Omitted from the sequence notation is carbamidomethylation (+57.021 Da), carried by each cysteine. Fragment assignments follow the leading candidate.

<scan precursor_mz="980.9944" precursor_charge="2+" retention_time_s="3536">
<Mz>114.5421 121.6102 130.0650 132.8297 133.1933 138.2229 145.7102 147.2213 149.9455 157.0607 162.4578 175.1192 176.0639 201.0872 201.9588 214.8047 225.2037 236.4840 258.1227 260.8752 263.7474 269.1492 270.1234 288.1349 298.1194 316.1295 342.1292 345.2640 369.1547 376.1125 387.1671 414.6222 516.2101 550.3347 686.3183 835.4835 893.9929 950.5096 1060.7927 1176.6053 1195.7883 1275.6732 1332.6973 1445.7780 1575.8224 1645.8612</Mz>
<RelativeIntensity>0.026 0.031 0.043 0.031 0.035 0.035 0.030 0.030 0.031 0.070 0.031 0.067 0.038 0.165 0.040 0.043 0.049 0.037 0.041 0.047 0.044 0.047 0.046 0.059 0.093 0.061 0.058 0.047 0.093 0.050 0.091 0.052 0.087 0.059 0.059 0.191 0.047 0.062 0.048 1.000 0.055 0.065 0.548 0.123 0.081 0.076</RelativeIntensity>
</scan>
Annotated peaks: y1 (175.1192); internal AE (201.0872); internal WA (258.1227); a2 (288.1349); b2-H2O (298.1194); b2 (316.1295); internal PED (342.1292); b3-H2O (369.1547); b3 (387.1671); b4 (516.2101); y4 (550.3347); b6 (686.3183); y6 (835.4835); y7 (950.5096); y9 (1176.6053); y10 (1275.6732); y11 (1332.6973); y12 (1445.7780); y14 (1645.8612)
Ranked matches: {"EWAEIGVPEDWVYVLR": 0.99}
Modified residues: none | Theoretical neutral mass: 1959.9731 Da | Share of listed intensity explained: 72% | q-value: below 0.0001 | Species: Prevotella intermedia | Measured neutral mass: 1959.974 Da

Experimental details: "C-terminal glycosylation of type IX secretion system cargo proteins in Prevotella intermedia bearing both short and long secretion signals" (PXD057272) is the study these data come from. Species: Prevotella intermedia ATCC 25611 = DSM 20706. The sample: strain: ATCC 25611; medium: brain-heart infusion and tryptic soy broth with hemin, vitamin K and cysteine; time: 24 h growth. Proteins were proteolysed with trypsin. The experiment used Orbitrap Fusion Lumos as its mass spectrometer.